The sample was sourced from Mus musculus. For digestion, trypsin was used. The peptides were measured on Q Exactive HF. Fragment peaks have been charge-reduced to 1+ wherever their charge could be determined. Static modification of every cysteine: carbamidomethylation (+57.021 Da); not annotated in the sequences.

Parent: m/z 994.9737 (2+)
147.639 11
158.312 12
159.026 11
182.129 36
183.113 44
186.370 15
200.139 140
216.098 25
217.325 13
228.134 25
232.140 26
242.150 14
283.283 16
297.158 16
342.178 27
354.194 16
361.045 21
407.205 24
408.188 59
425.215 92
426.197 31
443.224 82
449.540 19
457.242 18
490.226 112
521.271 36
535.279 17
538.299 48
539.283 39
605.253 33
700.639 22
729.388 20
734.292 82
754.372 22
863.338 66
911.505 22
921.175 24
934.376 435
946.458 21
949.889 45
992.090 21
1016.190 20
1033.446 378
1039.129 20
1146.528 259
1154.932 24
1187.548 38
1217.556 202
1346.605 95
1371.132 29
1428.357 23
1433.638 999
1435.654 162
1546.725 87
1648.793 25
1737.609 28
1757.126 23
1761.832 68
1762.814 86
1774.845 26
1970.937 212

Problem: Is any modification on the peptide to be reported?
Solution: No.

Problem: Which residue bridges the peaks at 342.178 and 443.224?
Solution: Difference 101.046, in line with threonine (T) (residue mass 101.048).

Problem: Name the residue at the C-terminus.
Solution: Arginine, symbol R.

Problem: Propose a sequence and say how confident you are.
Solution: QVNTISEAIVAEEDEEGR
ID confidence: 0.99
Runners-up: none found

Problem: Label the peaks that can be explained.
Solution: 232.140 y2, 490.226 y4, 605.253 y5, 734.292 y6, 863.338 y7, 934.376 y8, 1033.446 y9, 1146.528 y10, 1217.556 y11, 1346.605 y12, 1433.638 y13, 1546.725 y14, 228.134 b2, 342.178 b3, 443.224 b4, 425.215 b4-H2O, 426.197 b4-NH3, 538.299 b5-H2O, 539.283 b5-NH3, 754.372 b7-H2O, 200.139 a2, 216.098 int(NT)